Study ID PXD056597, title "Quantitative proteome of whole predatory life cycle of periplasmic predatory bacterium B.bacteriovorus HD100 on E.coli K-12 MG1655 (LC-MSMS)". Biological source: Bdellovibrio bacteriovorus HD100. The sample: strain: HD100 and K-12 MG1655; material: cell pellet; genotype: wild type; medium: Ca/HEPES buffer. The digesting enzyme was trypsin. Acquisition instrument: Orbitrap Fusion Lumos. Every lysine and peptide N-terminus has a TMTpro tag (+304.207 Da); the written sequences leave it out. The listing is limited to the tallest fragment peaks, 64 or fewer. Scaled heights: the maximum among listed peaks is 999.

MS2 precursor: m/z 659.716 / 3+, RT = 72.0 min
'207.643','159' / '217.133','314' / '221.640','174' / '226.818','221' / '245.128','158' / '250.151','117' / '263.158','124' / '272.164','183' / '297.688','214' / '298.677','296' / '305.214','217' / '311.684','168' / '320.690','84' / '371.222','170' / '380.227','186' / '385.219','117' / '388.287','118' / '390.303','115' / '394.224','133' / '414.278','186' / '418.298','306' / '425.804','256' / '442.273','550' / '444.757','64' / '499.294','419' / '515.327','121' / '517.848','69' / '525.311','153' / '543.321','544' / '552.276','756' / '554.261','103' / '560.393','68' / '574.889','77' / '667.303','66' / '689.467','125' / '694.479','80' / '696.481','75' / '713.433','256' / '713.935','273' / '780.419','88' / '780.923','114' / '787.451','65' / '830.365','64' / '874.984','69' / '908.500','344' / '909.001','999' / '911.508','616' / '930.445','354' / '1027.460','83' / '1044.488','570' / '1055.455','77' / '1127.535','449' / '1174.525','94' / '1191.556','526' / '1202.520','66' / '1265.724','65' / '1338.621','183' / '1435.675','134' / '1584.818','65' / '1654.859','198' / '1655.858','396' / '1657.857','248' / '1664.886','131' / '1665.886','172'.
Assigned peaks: y4 (552.276); y5 +D (667.303); y6 +Y (830.365); y9 +PSL (1127.535); y10 2+ +K (780.419); b1 +L (418.298); b2 2+ +K (425.804); b4 2+ +PS (517.848); b7 2+ +LYD (713.433); a1 (390.303); whole tag (305.214); b7 2+ isotope (713.935); y10 2+ isotope (780.923)
Call: LKPSLYDFTER
Assignment confidence: confident
Mods: only the fixed ones
Elemental formula: C79[13C]14H147N17[15N]4O25
Share of listed intensity explained: 22%
Protein match: Nitroreductase domain-containing protein (Bd0135, Q6MRF2)
Residues: 80-90